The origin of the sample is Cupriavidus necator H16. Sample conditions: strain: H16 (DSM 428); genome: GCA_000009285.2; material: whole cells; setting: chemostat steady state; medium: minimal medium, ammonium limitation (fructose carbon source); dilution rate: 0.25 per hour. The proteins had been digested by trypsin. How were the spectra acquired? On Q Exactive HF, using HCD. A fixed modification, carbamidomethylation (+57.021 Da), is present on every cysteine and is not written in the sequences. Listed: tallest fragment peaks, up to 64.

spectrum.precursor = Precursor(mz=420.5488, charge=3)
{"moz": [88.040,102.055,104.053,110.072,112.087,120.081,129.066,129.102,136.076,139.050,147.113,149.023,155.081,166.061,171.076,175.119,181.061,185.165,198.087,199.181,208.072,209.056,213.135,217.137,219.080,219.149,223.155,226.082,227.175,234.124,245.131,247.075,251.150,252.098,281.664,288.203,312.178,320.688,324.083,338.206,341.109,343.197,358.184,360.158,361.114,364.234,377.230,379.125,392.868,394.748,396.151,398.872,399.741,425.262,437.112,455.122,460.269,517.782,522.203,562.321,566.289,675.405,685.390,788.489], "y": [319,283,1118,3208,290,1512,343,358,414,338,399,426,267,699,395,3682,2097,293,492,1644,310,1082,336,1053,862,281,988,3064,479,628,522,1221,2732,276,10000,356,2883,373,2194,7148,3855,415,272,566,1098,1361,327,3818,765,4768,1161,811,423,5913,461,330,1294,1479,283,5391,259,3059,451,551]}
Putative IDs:
1. [-17.0265]-QNDMILHLHR - secure
Chemical formula: C54H86N18O15S | Error: +0.4 ppm | Share of listed intensity explained: 79% | Backbone bonds with an ion: 8 of 9 | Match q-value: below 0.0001 | Measured neutral mass: 1258.625 Da
Assigned peaks: 88.04 is immonium D, 104.05 is immonium M, 110.07 is immonium H, 112.09 is immonium R-NH3, 175.12 is y1, 198.09 is a2, 199.18 is int(IL-CO), 208.07 is b2-H2O, 209.06 is b2-NH3, 213.14 is y3 2+, 217.14 is int(MI-CO), 219.08 is int(DM-CO), 223.16 is int(LH-CO), 226.08 is b2, 227.18 is int(IL), 245.13 is int(MI), 247.08 is int(DM), 251.15 is int(LH), 281.66 is y4 2+, 312.18 is y2, 324.08 is b3-NH3, 338.21 is y5 2+, 341.11 is b3, 360.16 is int(DMI), 364.23 is int(ILH), 394.75 is y6 2+, 425.26 is y3, 455.12 is b4-NH3, 460.27 is y7 2+, 517.78 is y8 2+, 562.32 is y4, 566.29 is y9-NH3 2+, 675.41 is y5, 788.49 is y6